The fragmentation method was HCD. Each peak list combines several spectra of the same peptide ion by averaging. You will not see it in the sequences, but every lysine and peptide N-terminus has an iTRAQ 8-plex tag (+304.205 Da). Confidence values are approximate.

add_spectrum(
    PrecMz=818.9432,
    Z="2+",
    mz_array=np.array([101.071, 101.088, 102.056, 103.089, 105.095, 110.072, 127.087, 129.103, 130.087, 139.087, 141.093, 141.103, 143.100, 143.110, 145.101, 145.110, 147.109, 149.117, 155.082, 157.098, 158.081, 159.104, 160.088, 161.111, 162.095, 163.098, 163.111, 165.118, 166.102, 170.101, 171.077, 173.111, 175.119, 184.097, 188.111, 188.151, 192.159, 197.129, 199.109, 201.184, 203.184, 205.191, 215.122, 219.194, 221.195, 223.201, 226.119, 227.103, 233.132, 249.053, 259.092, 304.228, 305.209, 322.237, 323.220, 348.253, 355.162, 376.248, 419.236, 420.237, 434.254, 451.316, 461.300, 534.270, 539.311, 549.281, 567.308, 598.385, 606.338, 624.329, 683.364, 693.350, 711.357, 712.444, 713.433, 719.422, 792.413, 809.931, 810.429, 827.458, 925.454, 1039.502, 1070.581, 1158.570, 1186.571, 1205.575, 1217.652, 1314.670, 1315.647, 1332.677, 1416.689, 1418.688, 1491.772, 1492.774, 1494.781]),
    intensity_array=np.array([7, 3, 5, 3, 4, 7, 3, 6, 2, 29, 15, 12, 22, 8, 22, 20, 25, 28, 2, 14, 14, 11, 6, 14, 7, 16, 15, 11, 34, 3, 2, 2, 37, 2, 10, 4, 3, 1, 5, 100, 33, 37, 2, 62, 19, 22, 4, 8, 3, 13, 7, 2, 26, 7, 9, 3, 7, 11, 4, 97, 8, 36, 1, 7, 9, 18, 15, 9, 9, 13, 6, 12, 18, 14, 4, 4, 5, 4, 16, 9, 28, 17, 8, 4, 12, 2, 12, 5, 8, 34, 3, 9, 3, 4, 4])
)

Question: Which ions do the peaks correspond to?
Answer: 451.316 y1 +K | 598.385 y2 +F | 827.458 y4 +DN | 1070.581 y7 +GSV | 1217.652 y8 +F | 420.237 b1 +D | 567.308 b2 +F | 624.329 b3 +G | 711.357 b4 +S | 810.429 b5 +V | 925.454 b6 +D | 1039.502 b7 +N | 1186.571 b8 +F | 693.350 b4-H2O | 792.413 b5-H2O | 539.311 a2 | 683.364 a4 | 1158.570 a8 | 809.931 prec-H2O++ | 305.209 whole tag

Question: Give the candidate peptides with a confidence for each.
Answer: DFGSVDNFK
Reliability: 99%
Other contenders: none close

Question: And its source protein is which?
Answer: Superoxide dismutase [Mn] (sodA, P00448), residues 106 to 114.

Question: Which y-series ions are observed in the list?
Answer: y1, y2, y4, y7 and y8.

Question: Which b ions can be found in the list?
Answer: b1, b2, b3, b4, b5, b6, b7 and b8.

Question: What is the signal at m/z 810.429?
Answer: m/z 810.429 represents b5, namely the first 5 residues (DFGSV), charge 1+.